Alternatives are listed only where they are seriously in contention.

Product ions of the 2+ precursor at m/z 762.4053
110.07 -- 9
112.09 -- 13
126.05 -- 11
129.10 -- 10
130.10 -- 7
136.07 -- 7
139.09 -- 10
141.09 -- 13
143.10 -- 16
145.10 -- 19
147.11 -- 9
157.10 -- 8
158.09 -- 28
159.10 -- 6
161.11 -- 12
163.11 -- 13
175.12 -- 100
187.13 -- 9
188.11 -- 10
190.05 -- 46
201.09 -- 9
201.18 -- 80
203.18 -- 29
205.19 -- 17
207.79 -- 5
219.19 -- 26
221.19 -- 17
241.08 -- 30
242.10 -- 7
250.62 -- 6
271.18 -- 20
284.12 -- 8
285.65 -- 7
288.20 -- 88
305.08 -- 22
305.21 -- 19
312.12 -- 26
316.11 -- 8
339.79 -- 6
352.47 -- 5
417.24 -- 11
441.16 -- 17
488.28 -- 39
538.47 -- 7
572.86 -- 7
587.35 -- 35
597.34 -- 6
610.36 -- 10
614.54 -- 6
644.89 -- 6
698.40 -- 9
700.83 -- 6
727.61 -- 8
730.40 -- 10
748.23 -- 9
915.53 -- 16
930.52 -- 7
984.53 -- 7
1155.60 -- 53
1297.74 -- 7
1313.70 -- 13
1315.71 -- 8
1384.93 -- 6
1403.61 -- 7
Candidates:
#1 [Acetyl]-M[Oxidation]DAEK[iTRAQ8plex]VAELR 0.99
Modifications: acetylation on the N-terminus, oxidation on M1 and an iTRAQ 8-plex tag on K5; Mass error: -0.5 ppm; Bonds covered: 7 of 9; Species: Phaeodactylum tricornutum; Neutral mass: 1522.796 Da; Stretches of unproven order: A3-K5
Fragment matches: y1 175.12, y2 288.20, b1 190.05, y4 488.28, y5 587.35, b2-CH4SO 241.08, y1-NH3 158.09, b3-CH4SO 312.12, b2 305.08, y2-NH3 271.18, whole tag 305.21, b4-CH4SO 441.16, imm. R-NH3 112.09, y3 417.24, int(DAE) 316.11

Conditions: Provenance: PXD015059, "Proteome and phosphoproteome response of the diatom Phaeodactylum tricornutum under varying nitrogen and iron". The material is from Phaeodactylum tricornutum. Peptides were produced with trypsin as the protease. MS used: LTQ Orbitrap Velos.